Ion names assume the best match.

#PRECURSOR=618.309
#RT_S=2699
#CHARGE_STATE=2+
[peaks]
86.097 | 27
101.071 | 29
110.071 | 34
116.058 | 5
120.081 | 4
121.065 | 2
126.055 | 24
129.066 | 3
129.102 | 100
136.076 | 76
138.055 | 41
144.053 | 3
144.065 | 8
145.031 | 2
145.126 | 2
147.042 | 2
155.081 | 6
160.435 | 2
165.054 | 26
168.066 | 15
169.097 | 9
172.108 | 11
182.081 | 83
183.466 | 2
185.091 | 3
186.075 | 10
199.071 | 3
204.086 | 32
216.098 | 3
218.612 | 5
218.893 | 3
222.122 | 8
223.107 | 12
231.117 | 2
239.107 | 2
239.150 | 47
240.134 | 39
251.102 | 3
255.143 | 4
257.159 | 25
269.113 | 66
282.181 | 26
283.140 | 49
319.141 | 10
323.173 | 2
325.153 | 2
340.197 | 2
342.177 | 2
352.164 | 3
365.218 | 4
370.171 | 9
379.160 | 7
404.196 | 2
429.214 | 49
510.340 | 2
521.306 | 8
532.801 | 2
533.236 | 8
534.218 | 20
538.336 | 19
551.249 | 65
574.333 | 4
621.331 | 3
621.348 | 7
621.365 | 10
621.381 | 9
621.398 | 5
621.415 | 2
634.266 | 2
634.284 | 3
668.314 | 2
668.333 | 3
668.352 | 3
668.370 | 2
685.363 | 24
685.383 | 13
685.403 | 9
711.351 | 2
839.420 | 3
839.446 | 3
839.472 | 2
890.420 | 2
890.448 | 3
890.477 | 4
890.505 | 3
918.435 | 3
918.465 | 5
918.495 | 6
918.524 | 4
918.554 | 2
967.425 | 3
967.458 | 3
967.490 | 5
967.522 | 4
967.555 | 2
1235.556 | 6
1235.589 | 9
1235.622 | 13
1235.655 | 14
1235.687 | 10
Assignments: 182.081 = y1; 269.113 = y2; 551.249 = y5; 257.159 = b2; 538.336 = b5; 685.363 = b6; 839.446 = b8; 967.490 = b9; 251.102 = y2-18; 379.160 = y3-18; 533.236 = y5-18; 534.218 = y5-17; 634.284 = y6-64; 239.150 = b2-18; 240.134 = b2-17; 521.306 = b5-17; 668.352 = b6-17; 510.340 = a5; 155.081 = internal PG; 169.097 = internal PA; 216.098 = internal QS; 282.181 = internal PAI; 283.140 = internal PGQ; 370.171 = internal PGQS; 429.214 = internal PAIM[Oxidation]; 86.097 = imm. L/I; 101.071 = imm. Q; 136.076 = imm. Y
Peptide: KQPAIM[Oxidation]PGQSY
Match probability: 0.99
PTMs: oxidation on M6 | Formula: C54H86N14O17S | Explained intensity: 55% | Cleavages seen: 6 of 10 | From protein: Heterogeneous nuclear ribonucleoprotein L (HNRNPL, P14866)

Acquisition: The specimen is from Homo sapiens. The sample: extract: MHC class I immunoprecipitated peptides. No protease digestion was performed before the peptides were measured. Analysis was carried out on orbitrap.